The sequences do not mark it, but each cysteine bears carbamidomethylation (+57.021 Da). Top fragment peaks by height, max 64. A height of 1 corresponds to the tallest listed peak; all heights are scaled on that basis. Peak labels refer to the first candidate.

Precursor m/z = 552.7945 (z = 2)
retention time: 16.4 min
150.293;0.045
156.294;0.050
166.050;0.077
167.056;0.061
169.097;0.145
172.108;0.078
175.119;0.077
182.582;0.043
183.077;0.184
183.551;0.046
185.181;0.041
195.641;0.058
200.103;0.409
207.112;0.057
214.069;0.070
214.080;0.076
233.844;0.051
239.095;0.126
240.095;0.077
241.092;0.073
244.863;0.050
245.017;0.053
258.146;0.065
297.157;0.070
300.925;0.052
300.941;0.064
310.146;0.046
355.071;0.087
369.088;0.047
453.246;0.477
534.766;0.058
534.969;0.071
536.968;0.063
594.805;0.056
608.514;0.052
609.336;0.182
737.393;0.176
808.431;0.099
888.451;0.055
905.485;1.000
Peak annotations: 905.485 y7+, 453.246 y7++, 200.103 b2+, 183.077 b2-NH3+, 609.336 y4+, 737.393 y5+, 169.097 internal PA, 808.431 y6+, 172.108 a2+, 175.119 y1+, 297.157 b3+, 888.451 y7-NH3+
Peptide call: AQPAQGYK(+86.04)R, 85%; or anything else, 15%
Precursor mass error: +1.9 ppm; Bonds covered: 5 of 8; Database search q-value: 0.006; Measured neutral mass: 1103.574 Da; Order not fixed by the main ion series: A1-Q2, G6-K8

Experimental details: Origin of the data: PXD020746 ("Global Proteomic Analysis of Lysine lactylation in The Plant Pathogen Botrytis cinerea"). Sample details: organism: Botrytis cinerea; strain: B05.10; material: mycelium; genotype: wild type; medium: YEPD; extract: anti-lactyllysine enriched tryptic peptides. Proteins were subjected to digestion with trypsin. Fragmentation was carried out by HCD, with Q Exactive HF as the instrument.